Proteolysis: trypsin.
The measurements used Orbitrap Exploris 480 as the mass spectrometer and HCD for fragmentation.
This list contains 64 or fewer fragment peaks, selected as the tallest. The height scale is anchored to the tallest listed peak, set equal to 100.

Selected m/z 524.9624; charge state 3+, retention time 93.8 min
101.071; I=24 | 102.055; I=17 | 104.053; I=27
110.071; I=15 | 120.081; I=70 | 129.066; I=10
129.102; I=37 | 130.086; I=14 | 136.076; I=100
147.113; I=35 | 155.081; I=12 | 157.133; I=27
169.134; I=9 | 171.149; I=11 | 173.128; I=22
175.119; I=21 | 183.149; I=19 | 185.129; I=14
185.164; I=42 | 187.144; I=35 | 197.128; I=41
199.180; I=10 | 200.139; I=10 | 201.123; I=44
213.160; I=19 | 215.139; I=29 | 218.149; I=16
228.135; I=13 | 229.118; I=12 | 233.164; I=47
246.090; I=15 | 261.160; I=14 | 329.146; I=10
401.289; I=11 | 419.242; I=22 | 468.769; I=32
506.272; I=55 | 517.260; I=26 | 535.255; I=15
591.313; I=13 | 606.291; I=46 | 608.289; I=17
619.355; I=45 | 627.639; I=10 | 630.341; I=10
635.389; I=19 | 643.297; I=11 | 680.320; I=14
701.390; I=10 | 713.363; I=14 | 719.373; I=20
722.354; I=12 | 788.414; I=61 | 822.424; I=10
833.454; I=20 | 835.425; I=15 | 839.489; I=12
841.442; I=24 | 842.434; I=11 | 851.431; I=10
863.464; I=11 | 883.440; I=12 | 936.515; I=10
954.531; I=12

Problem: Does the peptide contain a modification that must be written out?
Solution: None.

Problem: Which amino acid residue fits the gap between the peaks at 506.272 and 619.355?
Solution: A residue mass of 113.084, that of leucine or isoleucine (L/I), matches the observed gap of 113.083.

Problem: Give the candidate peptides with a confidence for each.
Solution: DLQKIDQIISPFR
Confidence: 99%

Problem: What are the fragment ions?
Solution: 175.119 (y1 +R), 419.242 (y3 +PF), 506.272 (y4 +S), 619.355 (y5 +I), 229.118 (b2 +DL), 841.442 (b7), 954.531 (b8 +I), 936.515 (b8-H2O), 201.123 (a2), 101.071 (Q immonium), 120.081 (F immonium)

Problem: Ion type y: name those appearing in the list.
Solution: y1, y3, y4 and y5.